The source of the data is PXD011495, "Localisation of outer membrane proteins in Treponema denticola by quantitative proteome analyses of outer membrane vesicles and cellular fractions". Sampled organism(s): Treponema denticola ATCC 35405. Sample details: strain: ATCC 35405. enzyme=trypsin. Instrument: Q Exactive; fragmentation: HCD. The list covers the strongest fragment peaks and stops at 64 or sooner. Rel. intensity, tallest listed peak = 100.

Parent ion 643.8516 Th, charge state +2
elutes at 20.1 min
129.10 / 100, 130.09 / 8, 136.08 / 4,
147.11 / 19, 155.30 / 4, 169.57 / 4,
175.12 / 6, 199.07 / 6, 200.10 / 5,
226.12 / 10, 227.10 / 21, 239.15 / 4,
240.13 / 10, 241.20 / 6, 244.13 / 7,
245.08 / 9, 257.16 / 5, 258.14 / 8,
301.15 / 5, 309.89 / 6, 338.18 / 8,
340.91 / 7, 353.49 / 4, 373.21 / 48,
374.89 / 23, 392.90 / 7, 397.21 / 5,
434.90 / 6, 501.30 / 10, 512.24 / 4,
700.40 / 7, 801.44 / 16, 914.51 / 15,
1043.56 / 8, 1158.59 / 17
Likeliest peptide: KDEITAQKPEK [0.99]
Molecular formula: C55H95N15O20
Theoretical neutral mass: 1285.6878 Da
Precursor mass error: +0.7 ppm
Matched intensity: 74%
Source protein: Large ribosomal subunit protein uL2 (rplB, Q73PM9)
Protein positions: 21-31
Precursor neutral mass: 1285.689 Da
Stretches of unproven order: A6-Q7, P9-E10
Explained peaks: 129.10 = y1-H2O | 130.09 = y1-NH3 | 147.11 = y1 | 200.10 = internal AQ | 226.12 = b2-H2O | 227.10 = b2-NH3 | 244.13 = b2 | 245.08 = internal DE | 257.16 = internal QK | 258.14 = y2-H2O | 301.15 = internal TAQ | 373.21 = y3 | 501.30 = y4 | 700.40 = y6 | 801.44 = y7 | 914.51 = y8 | 1043.56 = y9 | 1158.59 = y10